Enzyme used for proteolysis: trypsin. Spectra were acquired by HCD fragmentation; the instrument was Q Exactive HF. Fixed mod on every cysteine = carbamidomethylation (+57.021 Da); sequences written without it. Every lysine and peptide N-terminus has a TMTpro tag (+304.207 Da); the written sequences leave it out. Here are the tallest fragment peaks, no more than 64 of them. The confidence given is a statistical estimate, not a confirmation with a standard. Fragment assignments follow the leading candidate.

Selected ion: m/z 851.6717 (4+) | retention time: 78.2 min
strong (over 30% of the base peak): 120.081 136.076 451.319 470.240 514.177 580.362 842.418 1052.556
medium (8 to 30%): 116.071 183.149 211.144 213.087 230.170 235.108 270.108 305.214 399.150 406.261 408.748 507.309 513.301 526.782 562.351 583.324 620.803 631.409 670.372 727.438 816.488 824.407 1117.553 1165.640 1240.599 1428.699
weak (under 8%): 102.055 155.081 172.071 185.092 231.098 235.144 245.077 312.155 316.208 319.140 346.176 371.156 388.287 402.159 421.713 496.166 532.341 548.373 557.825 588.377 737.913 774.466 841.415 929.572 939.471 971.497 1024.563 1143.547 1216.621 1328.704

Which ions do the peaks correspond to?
{"y1": 451.319, "y2": 580.362, "y5": 971.497, "y7": 1143.547, "y8": 1240.599, "y8(2+)": 620.803, "b1": 406.261, "b2": 507.309, "b3": 670.372, "b5": 842.418, "b6": 939.471, "b7": 1052.556, "b8": 1165.640, "b9": 1328.704, "y2-H2O": 562.351, "b5-H2O": 824.407, "a7": 1024.563, "int PG": 155.081, "int NG": 172.071, "int PL-CO": 183.149, "int DP-CO": 185.092, "int PL": 211.144, "int DP": 213.087, "int TE": 231.098, "int FS": 235.108, "int DE": 245.077, "int GDP": 270.108, "int NGF": 319.140, "int TPGD": 371.156, "int PGDE": 399.150, "int TENG": 402.159, "int PGDED": 514.177, "Imm-E": 102.055, "Imm-F": 120.081, "Imm-Y": 136.076, "whole tag": 305.214}

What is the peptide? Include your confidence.
TTYGDPLIYVTENGFSTPGDEDFEK [99%]
Probable second peptide in the scan: AVGVQGLVVPDVPLEETEMLR, charge 3, m/z 852.47; its peaks: b3 532.341, b4 631.409, b6 816.488, b7 929.572, y9 1117.553, y10 1216.621, y12 1428.699